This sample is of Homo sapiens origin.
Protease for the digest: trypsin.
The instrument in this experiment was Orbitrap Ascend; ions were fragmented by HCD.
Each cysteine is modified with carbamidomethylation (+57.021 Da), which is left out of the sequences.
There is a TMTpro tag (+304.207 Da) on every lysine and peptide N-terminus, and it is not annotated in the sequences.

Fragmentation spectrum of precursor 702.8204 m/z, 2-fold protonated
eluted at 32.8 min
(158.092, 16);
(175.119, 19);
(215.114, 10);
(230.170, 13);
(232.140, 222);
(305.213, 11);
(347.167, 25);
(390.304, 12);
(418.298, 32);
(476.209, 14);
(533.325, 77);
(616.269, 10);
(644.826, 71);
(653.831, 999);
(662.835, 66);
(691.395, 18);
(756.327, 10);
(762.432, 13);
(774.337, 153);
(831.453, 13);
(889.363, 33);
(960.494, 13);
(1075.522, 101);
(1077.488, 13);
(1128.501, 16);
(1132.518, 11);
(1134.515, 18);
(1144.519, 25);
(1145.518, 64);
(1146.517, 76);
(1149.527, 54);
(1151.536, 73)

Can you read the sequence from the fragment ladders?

Converting the precursor at m/z 702.8204 (2+) to neutral mass gives 1403.626 Da.

Take water plus a proton (19.018) as the start and read the y series from the C-terminus:
y1 175.119: +156.101 = R
y2 232.140: +57.021 = G
y3 347.167: +115.027 = D
y4 476.209: +129.042 = E
From the end of the y ladder to the whole peptide (MH+): 928.42 = a gap (residues unknown)

The b-ion series, read from the N-terminus, with a start of 1.007 (one proton):
b1 418.298: +417.291 = L/I with the terminal +304.21
b2 533.325: +115.027 = D
b4 691.395: +158.070 = a gap that could be A + S, or G + T
b5 762.432: +71.037 = A

b 762.432 plus y 476.209 differs from the neutral mass plus two protons by 167.00 = S(+79.97)

What the steps support is LD[158.070 Da]AS(ph)EDGR; they leave the rest open. Read L as L or I.

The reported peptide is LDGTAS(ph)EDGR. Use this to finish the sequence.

- GT: calculated 158.069, observed 158.070
Its calculated mass is 1403.625 Da, and the precursor gives 1403.626.

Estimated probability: 0.99
Peak labels:
653.831: parent-H3PO4++
232.140: y2
774.337: y8-H3PO4
1075.522: b8-H3PO4
533.325: b2
889.363: y9-H3PO4
418.298: b1
347.167: y3
175.119: y1
691.395: b4
158.092: y1-NH3
476.209: y4
831.453: b6-H3PO4
762.432: b5
960.494: b7-H3PO4
390.304: a1
305.213: intact tag
616.269: y6-H3PO4
215.114: y2-NH3